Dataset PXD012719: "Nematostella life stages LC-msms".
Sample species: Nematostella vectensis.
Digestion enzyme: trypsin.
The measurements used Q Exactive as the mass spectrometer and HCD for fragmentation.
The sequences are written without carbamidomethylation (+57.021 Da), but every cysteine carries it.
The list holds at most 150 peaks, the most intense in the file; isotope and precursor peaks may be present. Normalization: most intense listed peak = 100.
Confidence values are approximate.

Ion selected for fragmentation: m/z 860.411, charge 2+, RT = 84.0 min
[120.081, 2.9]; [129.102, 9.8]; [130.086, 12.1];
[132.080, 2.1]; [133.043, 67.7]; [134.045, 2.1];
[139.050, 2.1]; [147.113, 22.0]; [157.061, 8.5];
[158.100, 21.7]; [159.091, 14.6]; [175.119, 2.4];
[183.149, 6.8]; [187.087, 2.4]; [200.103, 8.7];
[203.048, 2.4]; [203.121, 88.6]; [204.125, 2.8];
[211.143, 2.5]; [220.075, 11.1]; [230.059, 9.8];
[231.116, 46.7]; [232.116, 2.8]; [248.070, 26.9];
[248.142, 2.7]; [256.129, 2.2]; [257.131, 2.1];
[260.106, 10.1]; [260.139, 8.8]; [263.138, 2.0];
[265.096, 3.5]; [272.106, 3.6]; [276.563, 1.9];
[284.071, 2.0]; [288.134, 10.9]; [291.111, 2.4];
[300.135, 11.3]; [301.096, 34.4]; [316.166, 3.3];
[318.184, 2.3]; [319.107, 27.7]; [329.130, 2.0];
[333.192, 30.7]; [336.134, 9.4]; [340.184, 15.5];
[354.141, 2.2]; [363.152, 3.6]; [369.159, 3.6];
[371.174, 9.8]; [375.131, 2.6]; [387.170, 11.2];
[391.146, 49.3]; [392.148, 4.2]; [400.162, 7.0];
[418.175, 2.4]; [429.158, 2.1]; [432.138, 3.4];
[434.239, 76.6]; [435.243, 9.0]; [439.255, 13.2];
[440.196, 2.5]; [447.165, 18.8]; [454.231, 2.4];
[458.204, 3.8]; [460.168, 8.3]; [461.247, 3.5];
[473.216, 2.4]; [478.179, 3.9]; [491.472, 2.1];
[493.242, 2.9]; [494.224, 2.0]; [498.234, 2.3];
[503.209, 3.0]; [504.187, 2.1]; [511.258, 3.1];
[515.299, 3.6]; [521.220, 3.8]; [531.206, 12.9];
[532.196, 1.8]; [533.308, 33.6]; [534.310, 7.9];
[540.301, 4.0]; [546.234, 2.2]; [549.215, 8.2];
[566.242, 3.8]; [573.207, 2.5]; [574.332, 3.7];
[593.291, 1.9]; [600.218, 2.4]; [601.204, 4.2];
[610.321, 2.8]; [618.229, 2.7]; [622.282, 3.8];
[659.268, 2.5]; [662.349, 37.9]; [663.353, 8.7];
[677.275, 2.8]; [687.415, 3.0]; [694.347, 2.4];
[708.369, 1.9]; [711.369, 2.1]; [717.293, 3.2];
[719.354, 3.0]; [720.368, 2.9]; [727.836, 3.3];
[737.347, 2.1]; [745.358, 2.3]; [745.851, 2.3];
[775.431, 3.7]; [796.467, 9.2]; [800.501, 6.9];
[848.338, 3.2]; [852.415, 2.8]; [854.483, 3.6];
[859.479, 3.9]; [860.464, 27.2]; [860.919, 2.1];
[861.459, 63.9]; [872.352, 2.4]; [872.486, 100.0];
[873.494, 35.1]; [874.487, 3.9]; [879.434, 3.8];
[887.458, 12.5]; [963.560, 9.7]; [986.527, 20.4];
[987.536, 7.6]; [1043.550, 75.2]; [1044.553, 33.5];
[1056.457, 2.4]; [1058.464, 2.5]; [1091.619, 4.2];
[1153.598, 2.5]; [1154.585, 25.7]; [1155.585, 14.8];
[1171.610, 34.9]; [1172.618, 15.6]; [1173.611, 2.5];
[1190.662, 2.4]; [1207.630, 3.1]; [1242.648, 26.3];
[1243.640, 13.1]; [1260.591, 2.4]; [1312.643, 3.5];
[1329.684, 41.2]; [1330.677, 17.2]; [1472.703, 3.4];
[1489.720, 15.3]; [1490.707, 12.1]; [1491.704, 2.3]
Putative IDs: {"MVCSAQGNPIEVTWK": "almost certain, 99%"}
Mods: only the fixed ones | Monoisotopic mass: 1718.8120 Da | Bonds covered: 13 of 14 | Organism: Nematostella vectensis | Observed mass: 1718.807 Da
Ion assignments: 147.113 [y1+ +K] | 333.192 [y2+ +W] | 434.239 [y3+ +T] | 533.308 [y4+ +V] | 662.349 [y5+ +E] | 775.431 [y6+ +I] | 872.486 [y7+ +P] | 986.527 [y8+ +N] | 1043.550 [y9+ +G] | 1171.610 [y10+ +Q] | 1242.648 [y11+ +A] | 1329.684 [y12+ +S] | 1489.720 [y13+ +C] | 745.358 [y13++] | 231.116 [b2+ +MV] | 391.146 [b3+ +C] | 478.179 [b4+ +S] | 549.215 [b5+ +A] | 677.275 [b6+ +Q] | 848.338 [b8+ +GN] | 129.102 [y1-H2O+] | 130.086 [y1-NH3+] | 316.166 [y2-NH3+] | 515.299 [y4-H2O+] | 854.483 [y7-H2O+] | 1153.598 [y10-H2O+] | 1154.585 [y10-NH3+] | 1312.643 [y12-NH3+] | 460.168 [b4-H2O+] | 531.206 [b5-H2O+] | 659.268 [b6-H2O+] | 203.121 [a2+] | 363.152 [a3+] | 521.220 [a5+] | 183.149 [int. PI-CO] | 200.103 [int. AQ] | 211.143 [int. PI] | 220.075 [int. CS-CO] | 230.059 [int. CS-H2O] | 248.070 [int. CS] | 260.106 [int. VC] | 260.139 [int. TW-CO] | 288.134 [int. TW] | 301.096 [int. CSA-H2O] | 319.107 [int. CSA] | 340.184 [int. PIE] | 418.175 [int. VCSA] | 439.255 [int. PIEV] | 447.165 [int. CSAQ] | 454.231 [int. NPIE] | 540.301 [int. PIEVT] | 133.043 [imm. C(cam)] | 159.091 [imm. W] | 134.045 [imm. C(cam) isotope] | 204.125 [a2+ isotope] | 392.148 [b3+ isotope] | 435.243 [y3+ isotope] | 534.310 [y4+ isotope] | 663.353 [y5+ isotope] | 873.494 [y7+ isotope] | 987.536 [y8+ isotope] | 1044.553 [y9+ isotope] | 1155.585 [y10-NH3+ isotope] | 1172.618 [y10+ isotope] | 1173.611 [y10+ 2nd isotope] | 1330.677 [y12+ isotope]